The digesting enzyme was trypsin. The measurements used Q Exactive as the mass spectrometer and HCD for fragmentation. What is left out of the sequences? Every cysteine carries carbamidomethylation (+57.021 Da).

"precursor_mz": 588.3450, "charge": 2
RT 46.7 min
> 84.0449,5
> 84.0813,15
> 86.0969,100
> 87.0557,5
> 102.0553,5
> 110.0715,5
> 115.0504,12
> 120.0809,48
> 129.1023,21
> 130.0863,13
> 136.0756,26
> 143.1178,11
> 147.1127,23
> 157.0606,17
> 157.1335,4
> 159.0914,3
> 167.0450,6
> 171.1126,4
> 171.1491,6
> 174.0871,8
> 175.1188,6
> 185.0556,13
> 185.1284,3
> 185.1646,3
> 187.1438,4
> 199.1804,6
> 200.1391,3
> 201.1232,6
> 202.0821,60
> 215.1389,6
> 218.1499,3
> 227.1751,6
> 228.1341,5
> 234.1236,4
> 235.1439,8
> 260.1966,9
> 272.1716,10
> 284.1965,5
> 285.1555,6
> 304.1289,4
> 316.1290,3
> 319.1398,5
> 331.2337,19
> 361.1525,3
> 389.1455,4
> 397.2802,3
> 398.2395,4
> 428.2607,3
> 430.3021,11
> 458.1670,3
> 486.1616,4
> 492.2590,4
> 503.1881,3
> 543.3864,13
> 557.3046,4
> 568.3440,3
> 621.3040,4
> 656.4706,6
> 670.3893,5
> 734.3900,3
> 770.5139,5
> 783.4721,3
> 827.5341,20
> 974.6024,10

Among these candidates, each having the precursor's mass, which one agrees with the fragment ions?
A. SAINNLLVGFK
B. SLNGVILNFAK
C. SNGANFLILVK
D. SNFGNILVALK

D = SNFGNILVALK.

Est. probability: 0.99
Peak labels: 84.0813 (K-NH3 immonium) | 86.0969 (L/I immonium) | 87.0557 (N immonium) | 120.0809 (F immonium) | 129.1023 (y(1)-H2O) | 130.0863 (y(1)-NH3) | 143.1178 (internal-VA-CO) | 147.1127 (y(1)) | 157.1335 (internal-AL-CO) | 171.1126 (internal-VA) | 174.0871 (a(2)) | 185.0556 (b(2)-NH3) | 185.1284 (internal-AL) | 199.1804 (internal-IL-CO) | 200.1391 (internal-NI-CO) | 202.0821 (b(2)) | 227.1751 (internal-IL) | 228.1341 (internal-NI) | 260.1966 (y(2)) | 284.1965 (internal-LVA) | 285.1555 (internal-GNI) | 319.1398 (internal-NFG) | 331.2337 (y(3)) | 389.1455 (b(4)-NH3) | 397.2802 (internal-ILVA) | 398.2395 (internal-GNIL) | 430.3021 (y(4)) | 503.1881 (b(5)-NH3) | 543.3864 (y(5)) | 656.4706 (y(6)) | 770.5139 (y(7)) | 827.5341 (y(8)) | 974.6024 (y(9))